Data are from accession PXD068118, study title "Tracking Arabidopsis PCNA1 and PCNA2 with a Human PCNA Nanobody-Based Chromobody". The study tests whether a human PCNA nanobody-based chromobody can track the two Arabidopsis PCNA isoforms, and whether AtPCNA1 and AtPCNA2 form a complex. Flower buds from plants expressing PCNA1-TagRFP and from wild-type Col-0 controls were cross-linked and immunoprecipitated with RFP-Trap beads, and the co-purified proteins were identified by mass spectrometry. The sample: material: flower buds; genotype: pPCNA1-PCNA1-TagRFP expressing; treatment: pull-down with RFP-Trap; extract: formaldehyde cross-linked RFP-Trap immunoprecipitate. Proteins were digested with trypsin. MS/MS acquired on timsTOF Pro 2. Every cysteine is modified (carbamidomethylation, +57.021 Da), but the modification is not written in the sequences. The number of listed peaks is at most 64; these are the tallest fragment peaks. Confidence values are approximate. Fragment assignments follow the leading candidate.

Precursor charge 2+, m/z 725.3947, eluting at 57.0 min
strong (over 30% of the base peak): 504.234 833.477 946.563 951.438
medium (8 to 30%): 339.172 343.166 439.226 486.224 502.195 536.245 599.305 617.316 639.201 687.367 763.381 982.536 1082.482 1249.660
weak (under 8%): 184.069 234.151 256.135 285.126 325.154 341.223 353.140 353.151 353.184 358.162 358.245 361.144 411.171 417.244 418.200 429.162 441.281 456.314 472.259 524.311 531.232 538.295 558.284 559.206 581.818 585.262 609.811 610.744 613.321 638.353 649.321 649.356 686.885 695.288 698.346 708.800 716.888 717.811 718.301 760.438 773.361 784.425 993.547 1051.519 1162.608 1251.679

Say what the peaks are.
| m/z | ion |
|---|---|
| 439.226 | y3 +EYK |
| 538.295 | y4 +V |
| 833.477 | y7 +PVV |
| 417.244 | y7^2+ |
| 946.563 | y8 +L |
| 581.818 | y10^2+ +SE |
| 1249.660 | y11 +S |
| 504.234 | b5 |
| 617.316 | b6 +L |
| 486.224 | b5-H2O |
| 599.305 | b6-H2O |
| 993.547 | b10-H2O |
| 716.888 | prec-NH3^2+ |
| 524.311 | int PVVVE |

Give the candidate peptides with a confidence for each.
1. SLSSELPVVVEYK	99%